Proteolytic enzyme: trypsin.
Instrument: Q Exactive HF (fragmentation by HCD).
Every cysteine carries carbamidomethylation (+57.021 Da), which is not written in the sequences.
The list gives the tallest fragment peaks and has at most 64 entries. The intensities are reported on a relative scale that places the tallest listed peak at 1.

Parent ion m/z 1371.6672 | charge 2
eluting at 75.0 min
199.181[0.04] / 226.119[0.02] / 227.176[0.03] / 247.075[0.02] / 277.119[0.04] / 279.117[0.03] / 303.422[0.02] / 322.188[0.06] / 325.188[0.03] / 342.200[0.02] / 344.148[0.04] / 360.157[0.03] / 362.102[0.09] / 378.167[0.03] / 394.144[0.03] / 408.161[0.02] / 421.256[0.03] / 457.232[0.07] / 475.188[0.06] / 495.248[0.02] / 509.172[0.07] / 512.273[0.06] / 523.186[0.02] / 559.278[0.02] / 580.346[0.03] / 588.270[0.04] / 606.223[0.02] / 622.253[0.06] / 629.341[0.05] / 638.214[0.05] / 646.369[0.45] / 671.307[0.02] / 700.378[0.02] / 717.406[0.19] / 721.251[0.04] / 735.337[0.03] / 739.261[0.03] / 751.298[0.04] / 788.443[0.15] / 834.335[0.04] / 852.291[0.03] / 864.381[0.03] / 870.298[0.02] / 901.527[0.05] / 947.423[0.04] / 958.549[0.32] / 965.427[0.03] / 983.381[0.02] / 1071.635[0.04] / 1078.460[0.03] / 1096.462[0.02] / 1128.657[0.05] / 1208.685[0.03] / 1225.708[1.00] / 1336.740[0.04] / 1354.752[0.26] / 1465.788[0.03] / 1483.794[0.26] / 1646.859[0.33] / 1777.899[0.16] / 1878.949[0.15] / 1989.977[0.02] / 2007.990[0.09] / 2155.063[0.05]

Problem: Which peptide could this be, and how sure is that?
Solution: LIDDMFETMYEEPGIGLAAPQVFR (prob. 99%)

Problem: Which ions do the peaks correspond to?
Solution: a2+ (199.18), internal PQ (226.12), b2+ (227.18), internal DM (247.08), internal FE (277.12), internal MF (279.12), y2+ (322.19), internal PQV (325.19), b3+ (342.20), internal IDD (344.15), internal FET-H2O (360.16), internal DDM (362.10), internal FET (378.17), internal DMF (394.14), internal MFE (408.16), y3+ (421.26), b4+ (457.23), internal IDDM (475.19), internal DDMF (509.17), internal DMFE (523.19), b5+ (588.27), y5-NH3+ (629.34), y5+ (646.37), y6-NH3+ (700.38), y6+ (717.41), b6+ (735.34), y7+ (788.44), b7+ (864.38), y8+ (901.53), b8-H2O+ (947.42), y9+ (958.55), b8+ (965.43), y10+ (1071.64), b9-H2O+ (1078.46), b9+ (1096.46), y11+ (1128.66), y12-NH3+ (1208.69), y12+ (1225.71), y13-H2O+ (1336.74), y13+ (1354.75), y14-H2O+ (1465.79), y14+ (1483.79), y15+ (1646.86), y16+ (1777.90), y17+ (1878.95), y18-H2O+ (1989.98), y18+ (2007.99), y19+ (2155.06)

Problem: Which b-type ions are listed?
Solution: b2, b3, b4, b5, b6, b7, b8 and b9.

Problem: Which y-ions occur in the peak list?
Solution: y2, y3, y5, y6, y7, y8, y9, y10, y11, y12, y13, y14, y15, y16, y17, y18 and y19.

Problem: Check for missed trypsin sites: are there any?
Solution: Zero.